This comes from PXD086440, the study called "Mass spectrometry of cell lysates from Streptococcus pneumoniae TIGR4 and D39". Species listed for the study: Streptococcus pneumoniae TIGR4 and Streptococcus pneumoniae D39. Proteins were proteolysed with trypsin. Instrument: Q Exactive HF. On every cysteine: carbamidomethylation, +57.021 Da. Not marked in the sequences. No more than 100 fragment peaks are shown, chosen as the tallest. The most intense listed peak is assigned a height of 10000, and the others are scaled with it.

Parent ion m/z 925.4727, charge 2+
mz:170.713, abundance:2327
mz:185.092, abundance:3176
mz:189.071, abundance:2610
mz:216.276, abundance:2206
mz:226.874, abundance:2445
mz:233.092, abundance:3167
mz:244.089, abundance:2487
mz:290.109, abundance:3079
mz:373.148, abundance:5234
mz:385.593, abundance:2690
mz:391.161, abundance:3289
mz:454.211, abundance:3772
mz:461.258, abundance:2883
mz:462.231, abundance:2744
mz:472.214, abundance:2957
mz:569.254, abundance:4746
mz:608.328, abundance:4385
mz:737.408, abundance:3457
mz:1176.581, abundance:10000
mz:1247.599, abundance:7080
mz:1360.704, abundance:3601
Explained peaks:
y(5): 608.328
y(10): 1176.581
y(12) +LA: 1360.704
b(4): 391.161
b(2)-H2O: 185.092
b(4)-H2O: 373.148
b(5)-H2O: 472.214
int(MG): 189.071
int(PVNEE): 569.254
Best hit: TTMGVLAPVNEEFLNSK - 90%
Chemical formula: C81H132N20O27S | Calculated mass: 1848.9292 Da | Bond coverage: 4 of 16 | Species: Streptococcus pneumoniae | Observed mass: 1848.931 Da